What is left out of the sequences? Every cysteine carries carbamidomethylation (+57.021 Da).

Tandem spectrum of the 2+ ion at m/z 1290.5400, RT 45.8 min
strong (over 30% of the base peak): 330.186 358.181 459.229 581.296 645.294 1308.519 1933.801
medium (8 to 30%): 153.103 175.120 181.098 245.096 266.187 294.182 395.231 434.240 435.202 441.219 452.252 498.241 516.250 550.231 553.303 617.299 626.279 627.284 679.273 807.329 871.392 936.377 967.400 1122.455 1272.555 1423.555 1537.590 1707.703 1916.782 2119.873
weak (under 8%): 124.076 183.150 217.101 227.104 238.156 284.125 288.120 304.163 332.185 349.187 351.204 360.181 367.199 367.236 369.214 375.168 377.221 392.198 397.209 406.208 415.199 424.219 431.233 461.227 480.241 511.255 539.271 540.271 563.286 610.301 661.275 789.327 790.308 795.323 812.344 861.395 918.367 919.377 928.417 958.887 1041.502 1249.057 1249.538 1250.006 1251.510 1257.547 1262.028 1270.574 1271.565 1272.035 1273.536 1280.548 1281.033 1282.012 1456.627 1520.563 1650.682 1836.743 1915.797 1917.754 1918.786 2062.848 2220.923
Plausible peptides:
1) [Acetyl]-M[Oxidation]GLTGEPEGLNDGEWEQEDMER (near certain)
Modified residues: acetylation on the N-terminus and oxidation on M1 | Monoisotopic mass: 2579.0428 Da | Share of listed intensity explained: 38% | Backbone bonds with an ion: 19 of 21
Matched peaks: y1 = 175.120 | int. GEP = 284.125 | int. TGE = 288.120 | y2 = 304.163 | b4-CH4SO = 397.209 | y3 = 435.202 | int. PEGLN = 511.255 | y4 = 550.231 | int. PEGLND = 626.279 | y5 = 679.273 | y6-H2O = 789.327 | y6-NH3 = 790.308 | y6 = 807.329 | y7-H2O = 918.367 | y7 = 936.377 | y16-NH3++ = 958.887 | y16++ = 967.400 | y8 = 1122.455 | y9 = 1251.510 | b12 = 1272.555 | p-NH3++ = 1282.012 | y10 = 1308.519 | y11 = 1423.555 | y12-NH3 = 1520.563 | y12 = 1537.590 | y13 = 1650.682 | y14 = 1707.703 | y15 = 1836.743 | y16-H2O = 1915.797 | y16-NH3 = 1916.782 | y16 = 1933.801 | y17 = 2062.848 | y18 = 2119.873 | y19 = 2220.923

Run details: The analysed material came from Homo sapiens. Peptides were produced with trypsin as the protease. Tandem mass spectra were obtained by HCD.